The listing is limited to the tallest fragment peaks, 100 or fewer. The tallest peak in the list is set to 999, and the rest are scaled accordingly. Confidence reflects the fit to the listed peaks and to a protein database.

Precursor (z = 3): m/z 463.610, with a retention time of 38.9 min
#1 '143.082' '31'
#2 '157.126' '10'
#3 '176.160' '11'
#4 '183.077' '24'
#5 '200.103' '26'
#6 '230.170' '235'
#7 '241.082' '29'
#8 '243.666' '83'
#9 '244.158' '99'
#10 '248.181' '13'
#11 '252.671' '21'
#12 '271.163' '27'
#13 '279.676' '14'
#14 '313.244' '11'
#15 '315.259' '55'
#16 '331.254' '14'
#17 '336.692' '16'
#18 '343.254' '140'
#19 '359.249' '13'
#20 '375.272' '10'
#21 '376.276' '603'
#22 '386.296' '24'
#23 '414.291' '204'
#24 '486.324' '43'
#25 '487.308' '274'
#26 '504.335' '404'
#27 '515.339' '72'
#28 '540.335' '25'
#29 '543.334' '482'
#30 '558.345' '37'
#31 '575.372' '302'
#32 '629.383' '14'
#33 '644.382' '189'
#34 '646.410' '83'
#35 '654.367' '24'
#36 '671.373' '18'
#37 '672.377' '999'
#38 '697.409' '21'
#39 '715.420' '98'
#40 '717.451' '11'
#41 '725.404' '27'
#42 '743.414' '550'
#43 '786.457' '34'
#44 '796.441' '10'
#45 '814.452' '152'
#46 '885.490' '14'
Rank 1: [TMT6plex]-LAEEAAAQK[TMT6plex]
Confidence: 99%
PTMs: a TMT 6/10/11-plex tag on the N-terminus and a TMT 6/10/11-plex tag on K9
Calculated monoisotopic mass: 1387.8077 Da
Explained intensity: 94%
Bond coverage: 8 of 8
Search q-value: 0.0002
Source protein: Uncharacterized protein CG45076 (CG45076, C0HK92)
Organism: Drosophila melanogaster
Fragment ions:
b4 672.377
y1 376.276
b5 743.414
b3 543.334
y2 504.335
y3 575.372
y2-NH3 487.308
intact tag 230.170
b2 414.291
a4 644.382
b6 814.452
b1 343.254
y2-NH3 2+ 244.158
a5 715.420
y4 646.410
a3 515.339
a1 315.259
y2-H2O 486.324
y3-NH3 558.345
a6 786.457
int(AA) 143.082
b5-H2O 725.404
int(AQ) 200.103
a2 386.296
b4-H2O 654.367
y2 2+ 252.671
y4-NH3 629.383
b7 885.490
y3-NH3 2+ 279.676
y1-NH3 359.249
y5 717.451
b6-H2O 796.441

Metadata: organism=Drosophila melanogaster. Conditions of this sample: run type: fraction series; strain: w1118; material: thorax (skeletal muscle), male; mixed conditions: age 1 week and 8 weeks; fraction: 10. Digestion of the proteins employed trypsin. The measurements used Orbitrap Fusion as the mass spectrometer and HCD for fragmentation.